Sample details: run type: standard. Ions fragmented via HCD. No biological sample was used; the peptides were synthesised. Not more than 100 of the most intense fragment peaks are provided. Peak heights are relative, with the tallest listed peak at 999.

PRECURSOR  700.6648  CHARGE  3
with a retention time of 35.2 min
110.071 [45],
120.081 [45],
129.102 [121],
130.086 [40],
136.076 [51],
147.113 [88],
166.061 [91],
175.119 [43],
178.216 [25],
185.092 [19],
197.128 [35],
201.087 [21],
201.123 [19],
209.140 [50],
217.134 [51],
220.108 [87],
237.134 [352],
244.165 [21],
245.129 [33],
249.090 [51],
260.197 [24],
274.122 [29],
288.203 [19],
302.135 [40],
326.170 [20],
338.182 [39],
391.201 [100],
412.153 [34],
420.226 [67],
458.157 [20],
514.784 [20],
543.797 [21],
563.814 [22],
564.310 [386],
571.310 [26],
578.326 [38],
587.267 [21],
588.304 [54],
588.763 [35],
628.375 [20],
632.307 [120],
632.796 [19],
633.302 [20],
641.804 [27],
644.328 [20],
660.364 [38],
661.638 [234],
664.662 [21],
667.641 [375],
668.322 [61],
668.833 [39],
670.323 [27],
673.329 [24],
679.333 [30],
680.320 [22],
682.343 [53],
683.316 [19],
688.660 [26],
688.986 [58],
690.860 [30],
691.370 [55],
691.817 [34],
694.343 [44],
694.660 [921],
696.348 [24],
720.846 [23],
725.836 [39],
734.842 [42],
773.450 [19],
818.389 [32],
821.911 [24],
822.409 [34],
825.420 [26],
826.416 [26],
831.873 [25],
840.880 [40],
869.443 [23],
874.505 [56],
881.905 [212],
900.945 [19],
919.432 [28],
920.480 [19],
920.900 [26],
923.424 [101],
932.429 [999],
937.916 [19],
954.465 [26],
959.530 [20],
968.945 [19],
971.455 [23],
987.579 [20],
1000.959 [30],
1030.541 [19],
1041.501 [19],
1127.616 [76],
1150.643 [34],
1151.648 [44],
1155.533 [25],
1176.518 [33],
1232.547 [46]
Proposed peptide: VHTGERPFPC[Carbamidomethyl]TWPDC[Carbamidomethyl]LK [99%]
Formula: C93H138N26O26S2 | Calculated mass: 2098.9717 Da | Precursor mass error: +0.4 ppm | Matched intensity: 59% | Cleavages seen: 10 of 16 | Neutral mass: 2098.973 Da | Stretches of unproven order: G4-F8, P9-C10, P13-D14
Annotated peaks: 110.071 = imm(H), 120.081 = imm(F), 129.102 = y1-H2O, 130.086 = y1-NH3, 147.113 = y1, 209.140 = a2, 217.134 = int. PF-CO, 237.134 = b2, 245.129 = int. PF, 260.197 = y2, 274.122 = int. C[Carbamidomethyl]L, 338.182 = b3, 420.226 = y3, 588.763 = y9²⁺, 632.307 = y5, 632.796 = b11-H2O²⁺, 633.302 = b11-H2O²⁺ M+1, 641.804 = b11²⁺, 667.641 = y16³⁺, 694.660 = p-H2O³⁺, 725.836 = b12-H2O²⁺, 734.842 = b12²⁺, 818.389 = y6, 831.873 = b14-H2O²⁺, 840.880 = b14²⁺, 881.905 = y14²⁺, 919.432 = y7, 920.900 = b15²⁺, 923.424 = y15-H2O²⁺, 932.429 = y15²⁺, 1000.959 = y16²⁺, 1176.518 = y9